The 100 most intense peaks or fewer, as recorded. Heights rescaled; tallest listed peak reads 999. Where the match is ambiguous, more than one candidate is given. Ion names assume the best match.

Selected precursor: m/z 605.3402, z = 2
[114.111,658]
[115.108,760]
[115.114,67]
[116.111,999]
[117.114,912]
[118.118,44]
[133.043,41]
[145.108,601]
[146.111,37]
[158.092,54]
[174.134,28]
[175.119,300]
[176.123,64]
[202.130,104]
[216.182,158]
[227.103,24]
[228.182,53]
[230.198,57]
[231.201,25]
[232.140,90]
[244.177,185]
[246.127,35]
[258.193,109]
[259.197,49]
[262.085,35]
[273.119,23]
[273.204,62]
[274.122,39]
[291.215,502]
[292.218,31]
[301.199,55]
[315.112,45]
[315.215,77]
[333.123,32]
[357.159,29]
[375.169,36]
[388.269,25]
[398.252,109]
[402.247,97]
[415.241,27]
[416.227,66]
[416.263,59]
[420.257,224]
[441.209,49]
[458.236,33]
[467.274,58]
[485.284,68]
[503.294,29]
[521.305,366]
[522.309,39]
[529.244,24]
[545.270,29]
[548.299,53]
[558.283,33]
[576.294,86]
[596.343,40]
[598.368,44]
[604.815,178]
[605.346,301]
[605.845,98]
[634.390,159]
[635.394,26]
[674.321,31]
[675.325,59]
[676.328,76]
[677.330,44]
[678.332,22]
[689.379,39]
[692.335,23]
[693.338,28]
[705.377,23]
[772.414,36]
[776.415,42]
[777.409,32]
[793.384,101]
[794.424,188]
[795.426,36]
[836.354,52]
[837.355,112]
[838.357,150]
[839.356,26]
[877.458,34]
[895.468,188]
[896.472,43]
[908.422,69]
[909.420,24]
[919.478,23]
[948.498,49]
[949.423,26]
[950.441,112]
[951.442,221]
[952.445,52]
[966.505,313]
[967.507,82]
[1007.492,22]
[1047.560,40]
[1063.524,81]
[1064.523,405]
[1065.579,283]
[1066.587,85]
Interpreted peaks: reporter at 116.111, reporter at 117.114, reporter at 115.108, reporter at 114.111, whole tag at 145.108, y1 at 291.215, y3 at 521.305, y7 at 966.505, precursor++ at 605.346, y2 at 420.257, y6 at 895.468, y5 at 794.424, b1 at 244.177, y4 at 634.390, a1 at 216.182, b3-H2O at 398.252, precursor++ 13C at 605.845, y2-H2O at 402.247, b4 at 576.294, y7 13C at 967.507, b2 at 315.215, reporter at 115.114, y1-H2O at 273.204, b3 at 416.263, a4 at 548.299, y7-H2O at 948.498, ATC[+57.0215]-H2O internal at 315.112, reporter 13C at 118.118, y6 13C at 896.472, y5-H2O at 776.415, C(cam) immonium at 133.043, b5 at 689.379, y3 13C at 522.309, C[+57.0215]L internal at 274.122, whole tag 13C at 146.111, b6-H2O at 772.414, y5 13C at 795.426, TC[+57.0215]L internal at 375.169, TC[+57.0215] internal at 262.085, C[+57.0215]L-CO internal at 246.127, y6-H2O at 877.458, b4-H2O at 558.283, ATC[+57.0215] internal at 333.123, y1 13C at 292.218, TC[+57.0215]L-H2O internal at 357.159, y3-H2O at 503.294, y4 13C at 635.394, a3 at 388.269
Suggested sequence: [+144.1021]-VATC[+57.0215]LTEK[+144.1021] [firm]
PTMs: an iTRAQ 4-plex tag on the N-terminus, carbamidomethylation on C4 and an iTRAQ 4-plex tag on K8 | Chemical formula: C46[13C]6H92N12[15N]2O16S | Calculated monoisotopic mass: 1208.6678 Da | Mass error: -1.6 ppm | Explained intensity: 68% | Cleavages seen: 7 of 7 | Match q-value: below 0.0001 | Source protein: EF-hand domain-containing family member B (Efhb, Q8CDU5) | Organism: Mus musculus | Residues the ladder does not order: none

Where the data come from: Sample organism: Mus musculus. Experimental condition: material: sperm; itraq mix: Cmtm4 knockout and wild type. Digestion of the proteins employed trypsin. The measurements were made on Q Exactive.